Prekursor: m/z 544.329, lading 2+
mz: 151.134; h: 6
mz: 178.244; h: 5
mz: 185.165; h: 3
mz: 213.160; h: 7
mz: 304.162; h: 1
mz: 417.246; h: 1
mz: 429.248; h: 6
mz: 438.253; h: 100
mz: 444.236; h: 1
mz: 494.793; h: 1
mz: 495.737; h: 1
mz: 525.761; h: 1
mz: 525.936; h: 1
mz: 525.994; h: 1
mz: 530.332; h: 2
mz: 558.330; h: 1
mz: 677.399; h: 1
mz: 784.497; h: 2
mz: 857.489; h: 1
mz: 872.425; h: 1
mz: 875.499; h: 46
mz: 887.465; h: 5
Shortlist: {"VLPTFILER": 0.99}
Mods: none
Elemental formula: C52H86N12O13
Calculated mass: 1086.6437 Da
Intensity explained: 88%
Bond coverage: 6 of 8
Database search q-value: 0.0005
Protein: Oxysterol-binding protein-related protein 9 (OSBPL9, Q96SU4)
Residues: 392-400
Measured neutral mass: 1086.643 Da
Marked peaks:
mz: 151.134; h: 6; assignment: unassigned
mz: 178.244; h: 5; assignment: unassigned
mz: 185.165; h: 3; assignment: a2
mz: 213.160; h: 7; assignment: b2
mz: 304.162; h: 1; assignment: y2
mz: 417.246; h: 1; assignment: y3
mz: 429.248; h: 6; assignment: y7-H2O(2+)
mz: 438.253; h: 100; assignment: y7(2+)
mz: 444.236; h: 1; assignment: unassigned
mz: 494.793; h: 1; assignment: y8(2+)
mz: 495.737; h: 1; assignment: unassigned
mz: 525.761; h: 1; assignment: unassigned
mz: 525.936; h: 1; assignment: unassigned
mz: 525.994; h: 1; assignment: unassigned
mz: 530.332; h: 2; assignment: y4
mz: 558.330; h: 1; assignment: b5
mz: 677.399; h: 1; assignment: y5
mz: 784.497; h: 2; assignment: b7
mz: 857.489; h: 1; assignment: y7-H2O
mz: 872.425; h: 1; assignment: unassigned
mz: 875.499; h: 46; assignment: y7
mz: 887.465; h: 5; assignment: unassigned

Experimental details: Biological source: Homo sapiens. Conditions of this sample: material: CD34-enriched hematopoietic progenitor cells from mobilized blood; clinical group: benign (no hematological malignancy); extract: HLA class I peptides (W6/32 immunoaffinity); method: nano-LC-MS/MS, Orbitrap Fusion Lumos, CID, positive. Protease treatment was omitted before the peptides were measured. Fragmentation method: CID.